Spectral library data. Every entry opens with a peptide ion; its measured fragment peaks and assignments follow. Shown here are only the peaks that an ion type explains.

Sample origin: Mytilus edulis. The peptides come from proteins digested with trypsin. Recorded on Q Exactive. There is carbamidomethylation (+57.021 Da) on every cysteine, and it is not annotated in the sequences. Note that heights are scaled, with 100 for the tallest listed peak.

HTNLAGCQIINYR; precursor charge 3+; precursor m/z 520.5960
peak 110.071 I=40 imm(H)
peak 133.042 I=17 imm(C(cam))
peak 136.075 I=41 imm(Y)
peak 175.118 I=25 y1
peak 218.058 I=9 internal GC
peak 239.113 I=11 b2
peak 269.140 I=9 b5 2+
peak 321.154 I=15 y2-NH3
peak 338.179 I=13 y2
peak 353.154 I=17 b3
peak 435.195 I=12 y3-NH3
peak 438.246 I=10 a4
peak 452.223 I=37 y3
peak 466.238 I=39 b4
peak 537.274 I=31 b5
peak 565.307 I=100 y4
peak 576.283 I=9 b6-H2O
peak 594.298 I=30 b6
peak 678.390 I=48 y5
peak 789.426 I=22 y6-NH3
peak 806.442 I=22 y6
peak 882.387 I=19 b8
Certainty: 0.99

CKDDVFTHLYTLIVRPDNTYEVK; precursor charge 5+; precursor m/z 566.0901
peak 213.087 I=17 internal PD
peak 239.113 I=14 internal TH
peak 246.181 I=56 y2
peak 251.150 I=8 internal HL
peak 265.118 I=8 internal YT
peak 271.121 I=14 b2-H2O
peak 289.134 I=8 b2
peak 293.112 I=14 internal YE
peak 352.198 I=13 internal THL
peak 357.215 I=34 y3-H2O
peak 375.223 I=7 y3
peak 386.182 I=15 internal FTH
peak 404.160 I=14 b3
peak 468.257 I=15 internal VRPD
peak 491.283 I=14 internal LYTL
peak 493.211 I=17 b8-H2O 2+
peak 499.263 I=13 internal FTHL
peak 502.220 I=80 b8 2+
peak 519.186 I=45 b4
peak 538.288 I=39 y4
peak 558.760 I=41 b9 2+
peak 601.810 I=13 y10-H2O 2+
peak 602.307 I=21 y10-NH3 2+
peak 610.816 I=100 y10 2+
peak 618.262 I=18 b5
peak 639.340 I=16 y5
peak 640.288 I=24 b10 2+
peak 658.850 I=18 y11-NH3 2+
peak 667.358 I=97 y11 2+
peak 681.810 I=71 b11-H2O 2+
peak 690.819 I=34 b11 2+
peak 723.898 I=19 y12 2+
peak 724.397 I=21 y12 2+ iso1
peak 747.352 I=16 b12 2+
peak 765.321 I=7 b6
peak 848.361 I=25 b7-H2O
peak 947.455 I=15 y8-H2O
peak 1003.421 I=18 b8
peak 1116.514 I=14 b9
Certainty: 0.99

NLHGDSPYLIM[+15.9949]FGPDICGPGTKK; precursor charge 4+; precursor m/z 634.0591
peak 213.086 I=17 internal PD
peak 261.125 I=15 internal IM[+15.9949]
peak 267.115 I=21 internal M[+15.9949]F-CO
peak 270.107 I=17 internal GPD
peak 275.206 I=10 y2
peak 295.110 I=17 internal M[+15.9949]F
peak 347.178 I=13 b3-H2O
peak 361.165 I=18 b7 2+
peak 365.191 I=22 b3
peak 397.143 I=11 internal HGDS
peak 417.175 I=10 internal FGPD
peak 530.328 I=27 y5
peak 536.774 I=23 y10 2+
peak 537.269 I=12 internal YLIM[+15.9949]
peak 565.285 I=27 y11 2+
peak 587.349 I=56 y6
peak 596.276 I=8 a6
peak 606.260 I=22 b6-H2O
peak 607.249 I=10 b6-NH3
peak 624.270 I=72 b6
peak 638.818 I=25 y12 2+
peak 680.338 I=12 y13-CH4SO 2+
peak 703.313 I=10 b7-H2O
peak 712.333 I=27 y13 2+
peak 721.322 I=8 b7
peak 736.877 I=9 y14-CH4SO 2+
peak 747.379 I=62 y7
peak 768.873 I=8 y14 2+
peak 856.391 I=27 a8
peak 860.461 I=36 y8
peak 866.369 I=8 b8-H2O
peak 867.365 I=11 b8-NH3
peak 884.386 I=100 b8
peak 969.477 I=19 a9
peak 975.490 I=16 y9
peak 997.471 I=62 b9
peak 1072.541 I=43 y10
peak 1110.558 I=9 b10
peak 1111.557 I=9 y11-H2O
peak 1129.562 I=57 y11
peak 1276.632 I=37 y12
Certainty: 0.99